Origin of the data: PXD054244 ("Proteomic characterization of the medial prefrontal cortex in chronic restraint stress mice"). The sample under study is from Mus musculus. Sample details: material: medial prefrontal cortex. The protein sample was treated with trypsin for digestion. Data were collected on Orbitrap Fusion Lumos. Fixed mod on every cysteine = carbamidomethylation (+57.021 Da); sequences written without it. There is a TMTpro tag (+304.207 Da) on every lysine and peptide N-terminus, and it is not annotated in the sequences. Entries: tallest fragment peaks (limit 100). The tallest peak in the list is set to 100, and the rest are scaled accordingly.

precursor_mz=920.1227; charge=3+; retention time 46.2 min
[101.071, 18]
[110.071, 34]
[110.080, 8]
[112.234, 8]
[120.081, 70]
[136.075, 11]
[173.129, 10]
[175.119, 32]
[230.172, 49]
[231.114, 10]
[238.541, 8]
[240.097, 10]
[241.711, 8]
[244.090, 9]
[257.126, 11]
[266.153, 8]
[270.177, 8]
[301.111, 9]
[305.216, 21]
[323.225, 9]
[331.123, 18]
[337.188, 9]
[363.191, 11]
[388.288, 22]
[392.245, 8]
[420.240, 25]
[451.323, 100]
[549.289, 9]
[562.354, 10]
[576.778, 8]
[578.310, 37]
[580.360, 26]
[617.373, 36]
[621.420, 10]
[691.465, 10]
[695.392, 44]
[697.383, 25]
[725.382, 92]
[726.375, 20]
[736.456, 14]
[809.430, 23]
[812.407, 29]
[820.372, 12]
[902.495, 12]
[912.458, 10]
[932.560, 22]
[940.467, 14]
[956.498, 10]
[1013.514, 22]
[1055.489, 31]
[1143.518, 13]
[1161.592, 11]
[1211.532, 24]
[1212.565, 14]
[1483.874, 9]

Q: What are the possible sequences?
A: DTGFSQDSSLQQFGFNDEK
Estimated confidence: firm, 99%
Competing matches: n/a

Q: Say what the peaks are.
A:
  451.323 y1
  580.360 y2
  695.392 y3
  809.430 y4
  956.498 y5
  1013.514 y6
  420.240 b1
  578.310 b3
  725.382 b4
  812.407 b5
  940.467 b6
  1055.489 b7
  562.354 y2-H2O
  392.245 a1
  697.383 a4
  244.090 internal-QD
  257.126 internal-QQ
  331.123 internal-SQD
  101.071 Imm-Q
  120.081 Imm-F
  305.216 whole tag

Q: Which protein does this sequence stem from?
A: Protein phosphatase 6, regulatory subunit 3 (Ppp6r3, A0A286YCG3), residues 26 to 44.

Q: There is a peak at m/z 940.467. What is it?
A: What appears at m/z 940.467 is b6, namely the first 6 residues (DTGFSQ), charge 1+.

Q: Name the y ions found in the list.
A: y1, y2, y3, y4, y5 and y6.